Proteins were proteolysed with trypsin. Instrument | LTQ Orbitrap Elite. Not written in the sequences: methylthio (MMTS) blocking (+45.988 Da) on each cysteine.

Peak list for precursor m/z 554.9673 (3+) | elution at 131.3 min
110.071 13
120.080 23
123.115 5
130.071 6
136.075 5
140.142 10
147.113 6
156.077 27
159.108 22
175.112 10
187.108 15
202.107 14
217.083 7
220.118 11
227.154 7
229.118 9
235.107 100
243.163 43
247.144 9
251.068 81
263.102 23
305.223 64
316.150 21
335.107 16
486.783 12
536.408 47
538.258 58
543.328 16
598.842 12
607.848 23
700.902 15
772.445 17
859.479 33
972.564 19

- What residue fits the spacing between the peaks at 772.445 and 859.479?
  The gap equals 87.034 and corresponds to serine (S), which has a residue mass of 87.032.

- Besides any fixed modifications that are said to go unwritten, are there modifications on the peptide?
  No, there is none to report.

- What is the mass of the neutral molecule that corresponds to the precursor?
  A neutral mass of 1661.880 Da follows from (m/z − 1.00728) × 3.

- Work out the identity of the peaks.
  {"y1": 156.077, "y7": 772.445, "y8": 859.479, "y9": 972.564, "y9(2+)": 486.783, "y10(2+)": 543.328, "y11(2+)": 607.848, "y13(2+)": 700.902, "b2": 263.102, "y11-18(2+)": 598.842, "a2": 235.107, "int(SV)": 187.108, "int(VE)": 229.118, "int(SVE)": 316.150, "immonium H": 110.071, "immonium F": 120.080}

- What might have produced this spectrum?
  {"DFSVELLSGPHIVLH": 0.99}

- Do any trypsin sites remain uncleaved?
  Count: 0.